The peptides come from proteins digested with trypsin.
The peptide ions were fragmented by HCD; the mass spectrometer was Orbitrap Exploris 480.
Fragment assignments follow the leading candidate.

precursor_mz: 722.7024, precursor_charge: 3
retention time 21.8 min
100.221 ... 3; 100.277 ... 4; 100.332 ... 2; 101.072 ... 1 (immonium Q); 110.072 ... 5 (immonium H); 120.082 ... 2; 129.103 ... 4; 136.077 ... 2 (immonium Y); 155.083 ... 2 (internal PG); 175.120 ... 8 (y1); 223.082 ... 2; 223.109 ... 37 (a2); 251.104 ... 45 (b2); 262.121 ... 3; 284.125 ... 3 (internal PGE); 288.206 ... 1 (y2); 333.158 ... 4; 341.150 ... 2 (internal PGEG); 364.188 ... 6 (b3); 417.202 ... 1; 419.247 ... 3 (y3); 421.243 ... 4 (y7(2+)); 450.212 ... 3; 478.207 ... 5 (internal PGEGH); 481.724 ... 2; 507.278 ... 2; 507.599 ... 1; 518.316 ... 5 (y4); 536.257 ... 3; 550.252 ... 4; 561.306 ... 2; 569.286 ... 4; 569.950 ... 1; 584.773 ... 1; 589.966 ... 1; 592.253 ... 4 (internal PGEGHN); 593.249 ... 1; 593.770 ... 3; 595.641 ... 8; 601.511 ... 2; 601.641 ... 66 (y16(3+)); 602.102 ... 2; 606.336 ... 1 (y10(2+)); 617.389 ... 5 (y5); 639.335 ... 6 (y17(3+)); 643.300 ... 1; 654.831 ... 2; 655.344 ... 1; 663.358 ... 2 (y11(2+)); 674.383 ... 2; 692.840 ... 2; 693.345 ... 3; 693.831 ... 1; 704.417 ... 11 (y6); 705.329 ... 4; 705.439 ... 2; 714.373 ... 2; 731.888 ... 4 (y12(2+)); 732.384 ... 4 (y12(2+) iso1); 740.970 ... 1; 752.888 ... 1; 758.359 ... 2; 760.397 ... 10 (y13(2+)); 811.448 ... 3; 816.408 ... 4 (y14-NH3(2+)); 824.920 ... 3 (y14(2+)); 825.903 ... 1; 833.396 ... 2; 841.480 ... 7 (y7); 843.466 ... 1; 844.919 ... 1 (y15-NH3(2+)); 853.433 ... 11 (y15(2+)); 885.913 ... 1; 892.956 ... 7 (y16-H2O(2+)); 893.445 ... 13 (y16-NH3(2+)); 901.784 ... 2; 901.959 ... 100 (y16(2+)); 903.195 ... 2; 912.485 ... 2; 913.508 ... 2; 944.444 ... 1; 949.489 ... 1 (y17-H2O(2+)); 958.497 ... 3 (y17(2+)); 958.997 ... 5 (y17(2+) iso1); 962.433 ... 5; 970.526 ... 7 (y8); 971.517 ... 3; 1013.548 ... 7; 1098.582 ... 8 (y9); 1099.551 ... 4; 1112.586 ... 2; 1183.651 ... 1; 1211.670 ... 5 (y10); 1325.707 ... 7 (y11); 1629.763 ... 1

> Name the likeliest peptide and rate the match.
SYIPGEGHNLQEHSVVMIR (0.99)